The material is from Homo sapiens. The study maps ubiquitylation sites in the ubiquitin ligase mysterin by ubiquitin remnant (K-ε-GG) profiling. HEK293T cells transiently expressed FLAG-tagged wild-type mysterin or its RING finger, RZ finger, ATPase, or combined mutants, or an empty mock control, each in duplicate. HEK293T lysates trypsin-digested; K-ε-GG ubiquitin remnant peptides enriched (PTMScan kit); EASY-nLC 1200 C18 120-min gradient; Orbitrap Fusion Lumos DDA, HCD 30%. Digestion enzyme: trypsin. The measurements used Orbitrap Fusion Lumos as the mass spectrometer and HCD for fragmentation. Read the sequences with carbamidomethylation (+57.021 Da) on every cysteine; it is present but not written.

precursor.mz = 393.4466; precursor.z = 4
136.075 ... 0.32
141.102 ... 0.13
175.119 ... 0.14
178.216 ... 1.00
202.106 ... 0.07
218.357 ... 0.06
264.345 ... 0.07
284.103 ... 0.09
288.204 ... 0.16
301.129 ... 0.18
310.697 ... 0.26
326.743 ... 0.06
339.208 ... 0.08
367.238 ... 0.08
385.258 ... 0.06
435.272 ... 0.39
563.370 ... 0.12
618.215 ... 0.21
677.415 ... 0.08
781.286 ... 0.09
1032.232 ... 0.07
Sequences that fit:
1. YHSDDYIK(gg)FLR, confident
Monoisotopic mass: 1569.7576 Da | Error: -0.2 ppm | Intensity explained: 45% | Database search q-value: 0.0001 | From protein: Histone deacetylase 1 (HDAC1, Q13547) | Position in protein: 67-77 | Taxon: Homo sapiens | Measured neutral mass: 1569.757 Da | Order taken from the database: Y1-H2, S3-D5
Assigned peaks: 435.272 (y3), 136.075 (Imm-Y), 618.215 (b5), 301.129 (b2), 288.204 (y2), 175.119 (y1), 781.286 (b6), 339.208 (y4 2+), 677.415 (y4)